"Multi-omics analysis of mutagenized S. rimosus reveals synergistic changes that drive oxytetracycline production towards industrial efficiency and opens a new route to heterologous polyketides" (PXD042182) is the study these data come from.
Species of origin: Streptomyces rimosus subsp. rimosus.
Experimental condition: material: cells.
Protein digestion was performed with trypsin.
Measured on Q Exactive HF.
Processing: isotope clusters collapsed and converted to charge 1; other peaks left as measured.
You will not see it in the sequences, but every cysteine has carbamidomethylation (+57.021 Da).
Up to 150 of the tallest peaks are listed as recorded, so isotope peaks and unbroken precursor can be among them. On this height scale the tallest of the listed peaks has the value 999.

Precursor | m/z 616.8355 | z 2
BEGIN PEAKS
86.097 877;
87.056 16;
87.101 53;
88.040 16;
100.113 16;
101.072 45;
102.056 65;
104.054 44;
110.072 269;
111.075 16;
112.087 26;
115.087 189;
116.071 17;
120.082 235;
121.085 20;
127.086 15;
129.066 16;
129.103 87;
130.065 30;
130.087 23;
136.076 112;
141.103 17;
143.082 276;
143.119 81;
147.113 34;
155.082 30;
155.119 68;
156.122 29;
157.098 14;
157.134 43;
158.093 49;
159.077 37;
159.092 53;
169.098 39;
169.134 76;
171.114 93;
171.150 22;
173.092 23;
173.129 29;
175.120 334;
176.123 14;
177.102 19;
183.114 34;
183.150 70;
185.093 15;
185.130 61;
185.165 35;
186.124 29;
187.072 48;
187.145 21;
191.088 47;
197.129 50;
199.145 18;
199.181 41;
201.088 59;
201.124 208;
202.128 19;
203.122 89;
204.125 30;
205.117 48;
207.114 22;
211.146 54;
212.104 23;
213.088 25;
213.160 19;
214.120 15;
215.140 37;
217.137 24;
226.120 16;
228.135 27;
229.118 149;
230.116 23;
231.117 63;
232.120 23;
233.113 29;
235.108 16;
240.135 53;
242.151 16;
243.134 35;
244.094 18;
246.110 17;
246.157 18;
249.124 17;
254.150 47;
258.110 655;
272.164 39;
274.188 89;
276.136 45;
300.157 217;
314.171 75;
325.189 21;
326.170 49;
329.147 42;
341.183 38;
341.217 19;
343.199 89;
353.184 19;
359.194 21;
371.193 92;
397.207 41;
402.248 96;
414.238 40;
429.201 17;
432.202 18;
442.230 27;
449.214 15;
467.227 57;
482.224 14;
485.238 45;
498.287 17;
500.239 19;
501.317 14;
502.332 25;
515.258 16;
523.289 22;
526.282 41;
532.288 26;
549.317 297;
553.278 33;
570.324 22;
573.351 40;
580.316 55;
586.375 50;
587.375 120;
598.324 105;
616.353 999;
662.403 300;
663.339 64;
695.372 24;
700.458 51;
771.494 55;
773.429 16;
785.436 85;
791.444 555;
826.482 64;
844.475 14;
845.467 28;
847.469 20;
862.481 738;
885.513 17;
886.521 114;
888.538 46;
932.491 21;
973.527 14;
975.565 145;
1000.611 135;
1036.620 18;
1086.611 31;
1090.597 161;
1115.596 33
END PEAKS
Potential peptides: {"AADLAELFQVR": 0.99}
Modified residues: none | Precursor error: +0.3 ppm | Bonds covered: 9 of 10 | Observed mass: 1231.656 Da
Fragment annotation: {"86.10": "L/I immonium", "862.48": "y7", "258.11": "b3", "791.44": "y6", "175.12": "y1", "662.40": "y5", "549.32": "y4", "143.08": "b2", "120.08": "F immonium", "300.16": "ADL internal", "201.12": "DL-CO internal", "115.09": "a2", "1090.60": "y9", "229.12": "DL internal", "975.57": "y8", "402.25": "y3", "371.19": "b4", "343.20": "a4", "274.19": "y2", "314.17": "LAE internal", "102.06": "E immonium", "185.13": "LA internal", "201.09": "AE internal", "87.10": "L/I immonium M+1", "158.09": "y1-NH3", "187.07": "AD internal", "101.07": "Q immonium", "276.14": "FQ internal", "157.13": "LA-CO internal", "414.24": "a5", "159.08": "AD-CO internal", "215.14": "EL-CO internal", "243.13": "EL internal", "228.14": "QV internal", "442.23": "b5", "112.09": "R-NH3 immonium", "532.29": "y4-NH3", "173.09": "AE-CO internal", "230.12": "a3", "121.09": "F immonium M+1", "202.13": "DL-CO internal M+1", "353.18": "b4-H2O", "429.20": "DLAE internal", "773.43": "y6-H2O", "88.04": "D immonium", "844.48": "y7-H2O", "176.12": "y1 M+1"}